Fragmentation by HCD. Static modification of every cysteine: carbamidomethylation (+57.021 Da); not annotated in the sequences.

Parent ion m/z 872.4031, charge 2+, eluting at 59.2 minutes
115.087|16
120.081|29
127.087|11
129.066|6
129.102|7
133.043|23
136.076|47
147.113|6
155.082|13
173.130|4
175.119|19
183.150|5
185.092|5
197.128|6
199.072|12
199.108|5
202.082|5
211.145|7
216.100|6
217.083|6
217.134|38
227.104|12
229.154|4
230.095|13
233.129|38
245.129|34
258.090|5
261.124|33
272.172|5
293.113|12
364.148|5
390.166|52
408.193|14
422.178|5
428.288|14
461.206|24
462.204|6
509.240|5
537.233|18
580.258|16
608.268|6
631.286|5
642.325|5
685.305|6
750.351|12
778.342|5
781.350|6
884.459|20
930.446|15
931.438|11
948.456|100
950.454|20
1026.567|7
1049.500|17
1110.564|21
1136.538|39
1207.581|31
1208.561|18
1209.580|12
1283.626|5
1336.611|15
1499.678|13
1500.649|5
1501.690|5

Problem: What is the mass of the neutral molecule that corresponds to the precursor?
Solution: Take the m/z, subtract 1.00728, multiply what remains by 2, and you get 1742.792 Da.

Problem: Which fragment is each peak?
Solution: [(175.12, "y1"), (422.18, "y3"), (580.26, "y5"), (750.35, "y7"), (948.46, "y9"), (1049.50, "y10"), (1136.54, "y11"), (1207.58, "y12"), (1336.61, "y13"), (1499.68, "y14"), (245.13, "b2"), (408.19, "b3"), (537.23, "b4"), (608.27, "b5"), (930.45, "y9-H2O"), (931.44, "y9-NH3"), (778.34, "b7-H2O"), (217.13, "a2"), (509.24, "a4"), (199.11, "int(TP)"), (233.13, "int(PY-CO)"), (261.12, "int(PY)"), (293.11, "int(YE)"), (364.15, "int(YEA)"), (390.17, "int(PYE)"), (461.21, "int(PYEA)"), (120.08, "F immonium"), (133.04, "C(cam) immonium"), (136.08, "Y immonium")]

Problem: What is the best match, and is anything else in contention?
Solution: FPYEASTPTGISASCR
Posterior probability: 99%

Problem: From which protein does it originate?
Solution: Lamina-associated polypeptide 2, isoforms beta/gamma (TMPO, P42167), residues 349 to 364.

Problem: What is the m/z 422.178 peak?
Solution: m/z 422.178 represents y3, namely the last 3 residues (SCR), charge 1+.

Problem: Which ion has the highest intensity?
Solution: m/z 948.456, ion y9, the last 9 residues (PTGISASCR), charge 1+.

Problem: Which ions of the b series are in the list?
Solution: b2, b3, b4 and b5.